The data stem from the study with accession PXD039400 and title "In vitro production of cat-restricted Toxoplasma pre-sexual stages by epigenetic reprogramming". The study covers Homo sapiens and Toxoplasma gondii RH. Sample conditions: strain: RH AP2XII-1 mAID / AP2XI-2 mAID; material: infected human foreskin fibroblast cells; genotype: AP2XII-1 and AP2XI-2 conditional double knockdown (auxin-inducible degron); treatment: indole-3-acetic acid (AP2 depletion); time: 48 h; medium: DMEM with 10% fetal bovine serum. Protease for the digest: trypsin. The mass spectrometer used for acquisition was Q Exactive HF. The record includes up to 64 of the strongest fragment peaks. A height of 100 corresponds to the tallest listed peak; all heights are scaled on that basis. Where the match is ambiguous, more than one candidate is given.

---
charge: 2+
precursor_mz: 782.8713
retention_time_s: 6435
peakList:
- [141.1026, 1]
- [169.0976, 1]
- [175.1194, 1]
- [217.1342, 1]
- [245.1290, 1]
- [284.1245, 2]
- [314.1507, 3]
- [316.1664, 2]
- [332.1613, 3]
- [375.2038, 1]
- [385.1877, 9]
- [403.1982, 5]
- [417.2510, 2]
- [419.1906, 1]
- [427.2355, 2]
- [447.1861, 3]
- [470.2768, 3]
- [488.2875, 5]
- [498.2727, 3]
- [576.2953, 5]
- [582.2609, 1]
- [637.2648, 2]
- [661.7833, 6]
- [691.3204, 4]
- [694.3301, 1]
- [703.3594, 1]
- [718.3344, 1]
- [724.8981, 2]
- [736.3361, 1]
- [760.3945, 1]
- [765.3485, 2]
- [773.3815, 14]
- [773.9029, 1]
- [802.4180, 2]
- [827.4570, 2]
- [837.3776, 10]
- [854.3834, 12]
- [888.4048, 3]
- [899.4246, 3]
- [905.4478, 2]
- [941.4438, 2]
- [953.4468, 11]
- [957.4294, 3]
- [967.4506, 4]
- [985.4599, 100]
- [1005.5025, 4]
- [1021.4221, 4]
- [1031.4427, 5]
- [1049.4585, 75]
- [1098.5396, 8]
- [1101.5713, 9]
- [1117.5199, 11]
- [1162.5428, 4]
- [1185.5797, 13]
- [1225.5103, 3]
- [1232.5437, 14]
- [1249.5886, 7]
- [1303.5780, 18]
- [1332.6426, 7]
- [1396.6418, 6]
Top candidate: APFSIPDTVGEM(+15.99)ER [firm]
Explained intensity: 68% | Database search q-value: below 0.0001 | Measured neutral mass: 1563.728 Da | Stretches of unproven order: A1-P2, P6-D7, G10-E13
Identified fragments:
  985.4599 y(9)-CH4SO
  1049.4585 y(9)
  773.3815 y(7)-CH4SO
  1232.5437 y(11)-NH3
  1185.5797 y(11)-CH4SO
  837.3776 y(7)
  385.1877 b(4)-H2O
  1098.5396 y(10)-CH4SO
  1332.6426 y(12)-CH4SO
  1396.6418 y(12)
  403.1982 b(4)
  1031.4427 y(9)-H2O
  1162.5428 y(10)
  314.1507 int(PFS-H2O)
  498.2727 b(5)-H2O
  888.4048 y(8)-CH4SO
  332.1613 int(PFS)
  637.2648 y(5)
  316.1664 b(3)
  419.1906 y(7)^2
  169.0976 b(2)
  175.1194 y(1)
  736.3361 y(6)
  375.2038 a(4)
  141.1026 a(2)